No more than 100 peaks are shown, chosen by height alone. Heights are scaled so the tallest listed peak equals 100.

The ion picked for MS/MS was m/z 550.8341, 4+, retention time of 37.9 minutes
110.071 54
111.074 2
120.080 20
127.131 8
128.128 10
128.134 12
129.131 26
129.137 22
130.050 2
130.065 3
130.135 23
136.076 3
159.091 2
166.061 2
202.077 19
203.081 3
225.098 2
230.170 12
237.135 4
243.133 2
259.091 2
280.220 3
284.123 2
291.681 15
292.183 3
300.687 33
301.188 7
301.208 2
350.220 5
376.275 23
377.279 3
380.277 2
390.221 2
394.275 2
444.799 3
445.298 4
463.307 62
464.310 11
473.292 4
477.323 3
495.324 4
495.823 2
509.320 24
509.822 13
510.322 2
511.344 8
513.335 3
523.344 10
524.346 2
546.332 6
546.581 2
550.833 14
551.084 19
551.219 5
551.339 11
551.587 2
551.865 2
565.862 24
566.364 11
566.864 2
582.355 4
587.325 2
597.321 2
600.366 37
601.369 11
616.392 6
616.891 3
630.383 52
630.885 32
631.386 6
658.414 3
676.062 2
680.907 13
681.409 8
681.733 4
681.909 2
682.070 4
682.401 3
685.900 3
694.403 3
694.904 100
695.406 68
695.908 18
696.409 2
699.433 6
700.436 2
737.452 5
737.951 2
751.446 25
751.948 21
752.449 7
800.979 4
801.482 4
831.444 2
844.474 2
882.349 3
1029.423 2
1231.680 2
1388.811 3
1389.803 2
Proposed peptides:
- [TMT6plex]-K[TMT6plex]SLTELEELVHSK[TMT6plex] - near certain, 99%
Mods: a TMT 6/10/11-plex tag on the N-terminus, a TMT 6/10/11-plex tag on K1 and a TMT 6/10/11-plex tag on K13; Formula: C90[13C]12H173N20[15N]3O29; Monoisotopic mass: 2199.3083 Da; Share of listed intensity explained: 83%; Cleavages seen: 10 of 12; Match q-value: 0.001; Order taken from the database: K1-L3
Peak assignments: Imm-H = 110.071 | Imm-H+i = 111.074 | reporter ion = 127.131 | reporter ion = 128.128 | reporter ion = 128.134 | reporter ion = 129.131 | reporter ion = 129.137 | reporter ion = 130.135 | int(HS) = 225.098 | tag ion = 230.170 | int(VH) = 237.135 | int(EL) = 243.133 | int(EE) = 259.091 | y3-H2O^2 = 291.681 | y3-H2O^2+i = 292.183 | y3^2 = 300.687 | y3^2+i = 301.188 | y4^2 = 350.220 | y1 = 376.275 | y1+i = 377.279 | b3^2 = 394.275 | b4^2 = 444.799 | y2-H2O = 445.298 | y2 = 463.307 | y2+i = 464.310 | b5^2 = 509.320 | b5^2+i = 509.822 | b5^2+2i = 510.322 | precursor-H2O^4 = 546.332 | precursor-NH3^4 = 546.581 | precursor^4 = 550.833 | precursor^4+i = 551.084 | precursor^4+2i = 551.339 | precursor^4+3i = 551.587 | b6^2 = 565.862 | b6^2+i = 566.364 | b6^2+2i = 566.864 | y3-H2O = 582.355 | y3 = 600.366 | y3+i = 601.369 | b7^2 = 630.383 | b7^2+i = 630.885 | b7^2+2i = 631.386 | b8-H2O^2 = 685.900 | b8^2 = 694.904 | b8^2+i = 695.406 | b8^2+2i = 695.908 | b8^2+3i = 696.409 | y4 = 699.433 | y4+i = 700.436 | b9^2 = 751.446 | b9^2+i = 751.948 | b9^2+2i = 752.449 | b10^2 = 800.979 | b10^2+i = 801.482 | b8 = 1388.811 | b8+i = 1389.803

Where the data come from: The sample material stems from Chryseobacterium sp. P567. Conditions of this sample: strain: WX1; material: cells; time: 24 h; medium: doxycycline degradation medium. Protease for the digest: trypsin. Which instrument and fragmentation? Orbitrap Exploris 480 and HCD.